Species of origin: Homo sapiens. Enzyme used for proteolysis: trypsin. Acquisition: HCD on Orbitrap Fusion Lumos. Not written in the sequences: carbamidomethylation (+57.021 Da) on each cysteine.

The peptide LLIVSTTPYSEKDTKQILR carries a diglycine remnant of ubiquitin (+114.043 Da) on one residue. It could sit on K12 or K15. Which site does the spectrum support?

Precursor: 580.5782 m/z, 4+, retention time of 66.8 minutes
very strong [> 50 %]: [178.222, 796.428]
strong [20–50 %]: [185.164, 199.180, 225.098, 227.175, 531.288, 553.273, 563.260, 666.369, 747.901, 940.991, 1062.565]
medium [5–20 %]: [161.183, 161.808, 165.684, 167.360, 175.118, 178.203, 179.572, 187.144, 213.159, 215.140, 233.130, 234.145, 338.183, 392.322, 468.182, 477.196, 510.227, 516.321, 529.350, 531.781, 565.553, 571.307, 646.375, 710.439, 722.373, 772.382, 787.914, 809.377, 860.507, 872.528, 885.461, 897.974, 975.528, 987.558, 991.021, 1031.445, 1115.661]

y6 at 872.528 and y7 at 987.558: consistent with K15, not with K12. The position is K15, as in LLIVSTTPYSEKDTK(gg)QILR.

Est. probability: 99%
Identified fragments: y1 (175.12); y4 (529.35); y6 (872.53); y7 (987.56); y8 (1115.66); y10++ (666.37); y11++ (747.90); y12++ (796.43); y12+++ (531.29); y15++ (940.99); b2 (227.18); y12-NH3++ (787.91); b7-H2O (710.44); a2 (199.18); internal IV-CO (185.16); internal IV (213.16); internal PYSE (477.20)